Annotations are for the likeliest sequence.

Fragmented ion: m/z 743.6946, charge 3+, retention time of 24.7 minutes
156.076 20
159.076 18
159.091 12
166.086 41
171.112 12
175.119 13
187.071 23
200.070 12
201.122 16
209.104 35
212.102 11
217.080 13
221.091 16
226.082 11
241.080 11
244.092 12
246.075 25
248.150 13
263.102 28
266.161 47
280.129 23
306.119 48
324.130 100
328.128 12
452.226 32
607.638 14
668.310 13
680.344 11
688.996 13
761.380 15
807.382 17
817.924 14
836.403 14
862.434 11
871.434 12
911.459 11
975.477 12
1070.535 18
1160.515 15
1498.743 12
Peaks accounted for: 166.086 [y1 +F], 280.129 [y2 +N], 187.071 [b2 +DA], 324.130 [b3 +H], 452.226 [b4 +K], 668.310 [b6 +SE], 975.477 [b9 +VAH], 761.380 [b13²⁺], 817.924 [b14²⁺ +L], 263.102 [y2-NH3], 306.119 [b3-H2O], 159.076 [a2], 171.112 [internal-VA], 209.104 [internal-AH], 217.080 [internal-SE], 226.082 [internal-EN-H2O], 244.092 [internal-EN], 266.161 [internal-HK]
Proposed sequence: DAHKSEVAHRFKDLGEENF, 0.99
Formula: C97H145N29O32
Mass error: +0.4 ppm
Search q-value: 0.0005
Observed mass: 2228.062 Da
Residues the ladder does not order: D1-A2, S5-E6, V7-H9, R10-D13, G15-E17

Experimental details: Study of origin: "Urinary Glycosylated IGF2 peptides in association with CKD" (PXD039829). Species of origin: Homo sapiens. The sample: material: urine; method: CE-MS/MS, Orbitrap Velos, positive mode, HCD. Peptides analyzed as is, no protease digest.